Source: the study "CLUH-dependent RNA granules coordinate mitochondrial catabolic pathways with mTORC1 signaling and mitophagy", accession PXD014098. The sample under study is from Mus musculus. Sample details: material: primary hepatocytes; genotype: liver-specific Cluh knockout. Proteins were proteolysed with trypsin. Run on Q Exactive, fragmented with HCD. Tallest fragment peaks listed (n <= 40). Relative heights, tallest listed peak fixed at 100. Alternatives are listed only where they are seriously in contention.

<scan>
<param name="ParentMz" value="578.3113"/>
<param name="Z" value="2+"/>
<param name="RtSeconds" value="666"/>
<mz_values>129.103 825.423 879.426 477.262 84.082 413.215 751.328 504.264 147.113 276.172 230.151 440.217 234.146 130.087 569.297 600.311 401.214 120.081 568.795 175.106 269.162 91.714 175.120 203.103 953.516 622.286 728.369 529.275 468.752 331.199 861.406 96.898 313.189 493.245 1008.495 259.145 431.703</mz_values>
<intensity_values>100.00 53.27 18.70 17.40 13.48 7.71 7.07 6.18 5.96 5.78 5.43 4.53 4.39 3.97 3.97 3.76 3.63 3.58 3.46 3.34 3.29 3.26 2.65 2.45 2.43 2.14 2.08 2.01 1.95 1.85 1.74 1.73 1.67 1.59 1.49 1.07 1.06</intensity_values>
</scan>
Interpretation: TTKPQAQPER
Confidence in the match: 99%
Mass error: +3.2 ppm | Explained intensity: 39% | Cleavages seen: 7 of 9 | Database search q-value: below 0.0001 | Source protein: Ferrochelatase, mitochondrial (Fech, P22315) | Position in protein: 54-63 | Protein's organism: Mus musculus | Neutral mass: 1154.608 Da | Stretches of unproven order: P8-E9
Interpreted peaks: 84.082 [immonium K-NH3] | 175.106 [a2] | 175.120 [y1] | 203.103 [b2] | 313.189 [b3-H2O] | 331.199 [b3] | 401.214 [y3] | 413.215 [y7++] | 468.752 [y8-NH3++] | 477.262 [y8++] | 529.275 [y4] | 600.311 [y5] | 728.369 [y6] | 825.423 [y7] | 953.516 [y8]
Probable co-eluting peptide: FKKEEQMSK (2+), giving 147.113 [y1] | 234.146 [y2] | 276.172 [b2] | 493.245 [y4] | 622.286 [y5] | 751.328 [y6] | 879.426 [y7]